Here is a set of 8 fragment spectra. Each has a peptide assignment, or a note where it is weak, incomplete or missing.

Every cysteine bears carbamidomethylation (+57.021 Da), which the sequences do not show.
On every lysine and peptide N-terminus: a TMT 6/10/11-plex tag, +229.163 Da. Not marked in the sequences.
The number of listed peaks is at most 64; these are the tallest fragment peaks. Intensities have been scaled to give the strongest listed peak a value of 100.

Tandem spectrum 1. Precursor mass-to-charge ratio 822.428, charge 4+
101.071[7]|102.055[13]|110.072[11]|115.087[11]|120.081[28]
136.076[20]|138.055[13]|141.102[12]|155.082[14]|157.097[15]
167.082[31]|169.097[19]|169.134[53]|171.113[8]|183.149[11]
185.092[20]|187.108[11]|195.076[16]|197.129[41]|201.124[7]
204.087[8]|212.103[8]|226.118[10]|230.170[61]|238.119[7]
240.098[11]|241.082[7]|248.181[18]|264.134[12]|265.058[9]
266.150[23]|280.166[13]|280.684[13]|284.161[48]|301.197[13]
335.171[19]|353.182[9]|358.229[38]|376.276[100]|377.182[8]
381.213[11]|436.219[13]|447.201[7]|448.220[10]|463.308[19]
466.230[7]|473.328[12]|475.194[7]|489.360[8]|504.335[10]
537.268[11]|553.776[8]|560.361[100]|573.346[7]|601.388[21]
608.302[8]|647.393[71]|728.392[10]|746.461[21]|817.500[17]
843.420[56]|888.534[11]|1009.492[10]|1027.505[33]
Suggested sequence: no peptide assigned

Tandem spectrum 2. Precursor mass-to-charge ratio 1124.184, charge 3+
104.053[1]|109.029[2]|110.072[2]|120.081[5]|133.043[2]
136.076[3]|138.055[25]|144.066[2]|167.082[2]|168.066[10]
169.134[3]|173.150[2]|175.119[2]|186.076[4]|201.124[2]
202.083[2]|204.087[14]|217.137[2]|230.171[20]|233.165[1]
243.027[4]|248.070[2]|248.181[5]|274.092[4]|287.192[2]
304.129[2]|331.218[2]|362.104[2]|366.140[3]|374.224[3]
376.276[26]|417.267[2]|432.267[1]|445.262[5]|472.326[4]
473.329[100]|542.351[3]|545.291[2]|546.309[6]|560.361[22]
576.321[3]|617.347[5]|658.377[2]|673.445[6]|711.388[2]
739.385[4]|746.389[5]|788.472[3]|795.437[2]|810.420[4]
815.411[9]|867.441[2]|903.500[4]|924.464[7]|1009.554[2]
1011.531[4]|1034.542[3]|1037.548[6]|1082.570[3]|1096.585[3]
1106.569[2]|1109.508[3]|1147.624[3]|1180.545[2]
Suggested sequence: GSATAES[Phospho]PVACSNSCSSFILMDDLSPK selected as M+1 - fairly high, 85%; GSATAES[Phospho]PVACSN[Deamidated]SCSSFILMDDLSPK - very low, 15%
PTMs: phosphorylation on S7
Share of listed intensity explained: 64%
Order not shown by the fragments: S7-V9, C11-I19
Fragment assignments (first sequence): 104.05 immonium M, 120.08 immonium F, 133.04 immonium C(cam), 201.12 int LS, 202.08 int SN, 230.17 cleaved tag, 248.07 int CS, 287.19 b1, 362.10 int MDD, 374.22 b2, 376.28 y1, 417.27 a3, 445.26 b3, 473.33 y2, 542.35 y3-18, 546.31 b4, 560.36 y3, 617.35 b5, 673.45 y4, 746.39 b6, 788.47 y5, 815.41 b7-98, 903.50 y6, 1011.53 b9-98, 1034.54 y7, 1082.57 b10-98, 1109.51 b9, 1147.62 y8, 1180.55 b10

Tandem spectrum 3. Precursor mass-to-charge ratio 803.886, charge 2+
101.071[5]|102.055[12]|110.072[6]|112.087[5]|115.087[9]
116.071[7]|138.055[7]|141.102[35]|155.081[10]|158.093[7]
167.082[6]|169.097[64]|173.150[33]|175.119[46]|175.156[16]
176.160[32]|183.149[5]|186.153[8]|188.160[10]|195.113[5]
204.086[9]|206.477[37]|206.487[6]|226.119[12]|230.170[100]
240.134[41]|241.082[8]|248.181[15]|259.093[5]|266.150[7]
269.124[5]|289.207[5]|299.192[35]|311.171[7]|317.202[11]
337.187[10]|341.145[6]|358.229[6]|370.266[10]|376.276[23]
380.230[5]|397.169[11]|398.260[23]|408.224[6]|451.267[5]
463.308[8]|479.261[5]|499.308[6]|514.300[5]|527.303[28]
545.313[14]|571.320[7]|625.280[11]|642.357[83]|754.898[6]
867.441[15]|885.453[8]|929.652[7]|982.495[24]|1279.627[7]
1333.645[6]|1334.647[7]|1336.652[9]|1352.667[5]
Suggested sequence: S[Phospho]VEPQDAGPLER - high, 99%
PTMs: phosphorylation on S1
Share of listed intensity explained: 41%
Order not shown by the fragments: V2-E3, P4-D6, P9-E11
Fragment assignments: 101.07 immonium Q, 102.06 immonium E, 112.09 immonium R-17, 158.09 y1-17, 175.12 y1, 226.12 int AGP, 230.17 cleaved tag, 341.15 int PQD, 397.17 b1, 398.26 b2-98, 514.30 y4, 527.30 b3-98, 571.32 y5, 625.28 b3, 642.36 y6, 754.90 parent-98^2, 867.44 b6-98, 982.50 y9

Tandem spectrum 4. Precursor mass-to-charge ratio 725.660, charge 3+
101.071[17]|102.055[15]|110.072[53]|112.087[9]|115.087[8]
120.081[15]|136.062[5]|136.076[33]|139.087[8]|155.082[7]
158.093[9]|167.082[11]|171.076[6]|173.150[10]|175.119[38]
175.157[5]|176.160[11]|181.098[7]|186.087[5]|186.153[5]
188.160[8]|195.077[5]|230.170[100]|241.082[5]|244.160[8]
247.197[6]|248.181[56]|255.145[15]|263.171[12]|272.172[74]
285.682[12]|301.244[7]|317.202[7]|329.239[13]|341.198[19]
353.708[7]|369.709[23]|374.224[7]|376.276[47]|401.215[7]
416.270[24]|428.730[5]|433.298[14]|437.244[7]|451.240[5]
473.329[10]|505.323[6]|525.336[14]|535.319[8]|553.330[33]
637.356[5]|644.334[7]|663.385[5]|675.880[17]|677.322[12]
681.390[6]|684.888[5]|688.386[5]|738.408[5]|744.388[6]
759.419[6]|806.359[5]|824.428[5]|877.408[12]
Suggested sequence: VSHQGYS[Phospho]TEAEFEEPR - low, 50%; VSHQGYST[Phospho]EAEFEEPR - low, 40%; VSHQGY[Phospho]STEAEFEEPR - very low, 10%
Fragment assignments (first sequence): 101.07 immonium Q, 102.06 immonium E, 110.07 immonium H, 112.09 immonium R-17, 120.08 immonium F, 136.08 immonium Y, 158.09 y1-17, 175.12 y1, 186.09 int QG, 230.17 cleaved tag, 255.15 y2-17, 272.17 y2, 301.24 a1, 329.24 b1, 341.20 b4^2, 369.71 b5^2, 401.22 y3, 416.27 b2, 451.24 b6^2, 525.34 a3, 535.32 b3-18, 553.33 b3, 677.32 y5, 681.39 b4, 738.41 b5, 877.41 y7

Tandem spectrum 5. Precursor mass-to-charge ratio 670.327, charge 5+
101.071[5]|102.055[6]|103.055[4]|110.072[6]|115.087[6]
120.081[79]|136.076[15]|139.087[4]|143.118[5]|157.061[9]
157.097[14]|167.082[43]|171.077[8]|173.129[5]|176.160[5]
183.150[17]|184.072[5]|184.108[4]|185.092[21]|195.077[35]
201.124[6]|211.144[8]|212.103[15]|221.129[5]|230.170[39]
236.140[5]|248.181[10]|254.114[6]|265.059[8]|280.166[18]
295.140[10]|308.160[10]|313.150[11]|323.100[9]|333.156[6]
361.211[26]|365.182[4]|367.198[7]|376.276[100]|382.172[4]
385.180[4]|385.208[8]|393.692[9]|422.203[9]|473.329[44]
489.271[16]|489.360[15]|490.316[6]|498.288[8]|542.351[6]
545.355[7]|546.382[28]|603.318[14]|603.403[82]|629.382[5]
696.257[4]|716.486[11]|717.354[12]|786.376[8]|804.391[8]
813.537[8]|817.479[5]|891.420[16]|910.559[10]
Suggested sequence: unassigned

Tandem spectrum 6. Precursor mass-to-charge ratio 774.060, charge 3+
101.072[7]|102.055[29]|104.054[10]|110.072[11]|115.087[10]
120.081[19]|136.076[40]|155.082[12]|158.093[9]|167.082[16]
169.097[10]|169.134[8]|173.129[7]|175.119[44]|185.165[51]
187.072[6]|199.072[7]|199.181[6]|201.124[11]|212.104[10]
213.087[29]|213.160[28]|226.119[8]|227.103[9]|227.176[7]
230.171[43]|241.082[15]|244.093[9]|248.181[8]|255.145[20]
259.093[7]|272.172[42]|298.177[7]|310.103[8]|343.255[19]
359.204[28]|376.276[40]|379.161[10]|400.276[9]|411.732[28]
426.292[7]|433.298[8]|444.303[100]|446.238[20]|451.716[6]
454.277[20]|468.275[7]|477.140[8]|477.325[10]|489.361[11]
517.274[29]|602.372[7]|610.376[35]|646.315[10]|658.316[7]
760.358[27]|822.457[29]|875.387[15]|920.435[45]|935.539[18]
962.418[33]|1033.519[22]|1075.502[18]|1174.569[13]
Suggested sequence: LTPS[Phospho]PDIIVLSDNEASSPR - high, 98%
PTMs: phosphorylation on S4
Share of listed intensity explained: 67%
Order not shown by the fragments: P3-D6
Fragment assignments: 102.06 immonium E, 158.09 y1-17, 173.13 int LS-28, 175.12 y1, 185.17 int IV-28, 199.18 int II-28, 201.12 int LS, 213.09 int PD, 213.16 int IV, 227.18 int II, 230.17 cleaved tag, 244.09 int NE, 255.15 y2-17, 272.17 y2, 343.26 b1, 359.20 y3, 426.29 b2-18, 444.30 b2, 446.24 y4, 477.14 int PS[Phospho]PD, 517.27 y5, 610.38 b4-98, 646.32 y6, 760.36 y7, 822.46 b6-98, 875.39 y8, 920.44 b6, 935.54 b7-98, 962.42 y9, 1033.52 b7, 1075.50 y10, 1174.57 y11

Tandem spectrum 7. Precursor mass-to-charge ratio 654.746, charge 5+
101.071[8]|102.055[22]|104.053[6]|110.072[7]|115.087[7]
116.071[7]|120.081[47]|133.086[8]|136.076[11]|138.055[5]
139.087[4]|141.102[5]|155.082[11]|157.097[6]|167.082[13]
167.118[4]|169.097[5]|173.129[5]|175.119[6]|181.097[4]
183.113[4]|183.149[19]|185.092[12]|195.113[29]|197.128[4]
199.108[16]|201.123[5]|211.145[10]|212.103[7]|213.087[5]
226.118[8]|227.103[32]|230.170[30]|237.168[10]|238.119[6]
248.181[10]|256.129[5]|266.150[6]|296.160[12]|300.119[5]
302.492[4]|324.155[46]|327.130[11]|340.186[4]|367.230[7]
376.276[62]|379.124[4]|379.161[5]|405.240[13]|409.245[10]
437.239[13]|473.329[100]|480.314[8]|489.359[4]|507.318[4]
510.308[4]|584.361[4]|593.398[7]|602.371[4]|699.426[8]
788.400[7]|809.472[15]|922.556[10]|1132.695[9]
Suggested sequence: no peptide assigned

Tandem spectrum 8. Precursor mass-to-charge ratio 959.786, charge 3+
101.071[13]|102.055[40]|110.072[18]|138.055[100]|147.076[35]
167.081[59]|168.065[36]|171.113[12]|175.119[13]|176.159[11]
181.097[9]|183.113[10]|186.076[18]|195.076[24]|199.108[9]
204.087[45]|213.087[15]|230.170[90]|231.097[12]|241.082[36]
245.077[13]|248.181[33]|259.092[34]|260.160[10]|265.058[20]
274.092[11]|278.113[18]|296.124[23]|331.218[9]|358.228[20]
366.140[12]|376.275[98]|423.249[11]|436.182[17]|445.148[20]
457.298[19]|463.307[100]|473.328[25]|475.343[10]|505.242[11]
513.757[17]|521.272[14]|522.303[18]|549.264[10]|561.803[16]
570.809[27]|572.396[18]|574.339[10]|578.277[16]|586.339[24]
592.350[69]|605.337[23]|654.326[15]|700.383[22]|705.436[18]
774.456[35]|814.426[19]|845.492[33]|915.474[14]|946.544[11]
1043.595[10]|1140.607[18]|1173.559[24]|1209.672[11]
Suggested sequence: no reliable match

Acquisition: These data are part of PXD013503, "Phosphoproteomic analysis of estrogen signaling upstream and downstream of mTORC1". The sample was taken from Homo sapiens. Instrument = Q Exactive.